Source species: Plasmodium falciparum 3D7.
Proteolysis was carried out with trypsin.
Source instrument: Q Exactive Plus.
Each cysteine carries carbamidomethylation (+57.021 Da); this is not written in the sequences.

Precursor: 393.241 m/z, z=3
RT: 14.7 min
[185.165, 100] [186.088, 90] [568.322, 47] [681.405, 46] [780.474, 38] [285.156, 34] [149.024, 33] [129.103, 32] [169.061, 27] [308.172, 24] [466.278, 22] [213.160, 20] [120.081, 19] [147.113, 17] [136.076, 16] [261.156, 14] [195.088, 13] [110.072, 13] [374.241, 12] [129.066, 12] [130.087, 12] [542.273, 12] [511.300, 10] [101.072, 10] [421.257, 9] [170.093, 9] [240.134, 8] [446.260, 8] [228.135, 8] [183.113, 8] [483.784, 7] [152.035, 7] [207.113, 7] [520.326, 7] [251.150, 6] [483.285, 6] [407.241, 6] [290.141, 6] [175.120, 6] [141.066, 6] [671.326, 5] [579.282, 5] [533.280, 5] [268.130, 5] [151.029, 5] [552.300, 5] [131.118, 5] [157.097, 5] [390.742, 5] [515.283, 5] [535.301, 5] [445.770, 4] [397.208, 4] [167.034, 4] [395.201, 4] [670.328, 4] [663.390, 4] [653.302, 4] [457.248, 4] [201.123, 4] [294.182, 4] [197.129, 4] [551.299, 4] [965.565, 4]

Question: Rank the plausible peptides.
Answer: LVGQVIGHLNK
Conf.: 0.99

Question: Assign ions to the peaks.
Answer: imm. Q = 101.072; imm. H = 110.072; y1-H2O = 129.103; y1-NH3 = 130.087; y1 = 147.113; a2 = 185.165; b2 = 213.160; y2 = 261.156; internal VGQ = 285.156; internal IGH = 308.172; y3 = 374.241; y7++ = 390.742; internal VIGH = 407.241; internal IGHL = 421.257; y8-NH3++ = 446.260; y9++ = 483.285; y9++ 13C = 483.784; y4 = 511.300; y5-NH3 = 551.299; y5 = 568.322; y6 = 681.405; y7 = 780.474

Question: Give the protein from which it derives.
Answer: protein-synthesizing GTPase (PF3D7_1410600, Q8ILY9), residues 347 to 357.

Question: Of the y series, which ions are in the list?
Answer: y1, y2, y3, y4, y5, y6, y7 and y9.

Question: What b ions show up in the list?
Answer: b2.